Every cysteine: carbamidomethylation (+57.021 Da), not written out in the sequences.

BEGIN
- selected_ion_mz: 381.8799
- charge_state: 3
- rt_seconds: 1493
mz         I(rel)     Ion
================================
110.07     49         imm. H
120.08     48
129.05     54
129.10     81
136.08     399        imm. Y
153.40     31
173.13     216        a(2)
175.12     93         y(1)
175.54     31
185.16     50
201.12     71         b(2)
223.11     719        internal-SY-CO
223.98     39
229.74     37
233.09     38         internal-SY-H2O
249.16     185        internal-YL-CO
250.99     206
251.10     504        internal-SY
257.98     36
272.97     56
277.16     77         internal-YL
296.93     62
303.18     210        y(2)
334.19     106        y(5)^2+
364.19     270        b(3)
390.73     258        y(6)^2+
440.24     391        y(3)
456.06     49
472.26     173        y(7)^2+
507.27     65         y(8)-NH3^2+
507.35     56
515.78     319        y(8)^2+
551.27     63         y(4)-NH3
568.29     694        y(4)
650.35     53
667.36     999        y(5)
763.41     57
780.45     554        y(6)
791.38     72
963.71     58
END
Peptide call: ISYLVQHQR
Confidence in the match: very high, 99%
Mods: none | Share of listed intensity explained: 86% | From protein: Zinc finger protein with KRAB and SCAN domains 3 (ZKSCAN3, Q9BRR0) | Taxon: Homo sapiens | Order not fixed by the main ion series: none

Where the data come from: Sampled organism(s): Homo sapiens. Digestion of the proteins employed trypsin. Frag. method: HCD.